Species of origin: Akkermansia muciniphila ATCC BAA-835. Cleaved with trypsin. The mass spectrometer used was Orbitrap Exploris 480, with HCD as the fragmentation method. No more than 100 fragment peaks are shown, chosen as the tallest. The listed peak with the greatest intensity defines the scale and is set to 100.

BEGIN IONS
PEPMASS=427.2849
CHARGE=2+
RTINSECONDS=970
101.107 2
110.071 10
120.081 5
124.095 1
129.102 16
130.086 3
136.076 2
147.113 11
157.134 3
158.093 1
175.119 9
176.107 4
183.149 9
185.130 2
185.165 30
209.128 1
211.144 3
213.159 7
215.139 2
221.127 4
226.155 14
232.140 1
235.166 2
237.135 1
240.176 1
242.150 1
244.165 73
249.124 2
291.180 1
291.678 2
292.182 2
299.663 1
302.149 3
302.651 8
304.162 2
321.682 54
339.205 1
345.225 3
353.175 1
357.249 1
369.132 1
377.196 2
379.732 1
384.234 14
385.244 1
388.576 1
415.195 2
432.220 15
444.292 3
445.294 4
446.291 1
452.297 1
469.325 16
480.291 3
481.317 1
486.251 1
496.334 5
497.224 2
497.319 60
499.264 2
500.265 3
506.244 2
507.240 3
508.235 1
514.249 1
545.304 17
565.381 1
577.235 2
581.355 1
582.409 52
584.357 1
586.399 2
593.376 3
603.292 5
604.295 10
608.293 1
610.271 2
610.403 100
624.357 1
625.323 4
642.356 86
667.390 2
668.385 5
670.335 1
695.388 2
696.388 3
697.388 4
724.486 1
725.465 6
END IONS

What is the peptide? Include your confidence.
RLNIIPK, probability 95%

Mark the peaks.
b5 (610.40); y2 (244.17); b4 (497.32); a5 (582.41); y1-H2O (129.10); a4 (469.33); y2-H2O (226.16); b3 (384.23); y1 (147.11); y1-NH3 (130.09); b4-NH3 (480.29); b5-NH3 (593.38); b6-H2O^2 (345.23); immonium K (101.11); y3 (357.25)
Probable co-eluting peptide: DRNIPVHVIGR, charge 3, m/z 425.91; its peaks: y1 (175.12); y2 (232.14); y4 (444.29); b4 (499.26); y5 (581.36); b6 (695.39)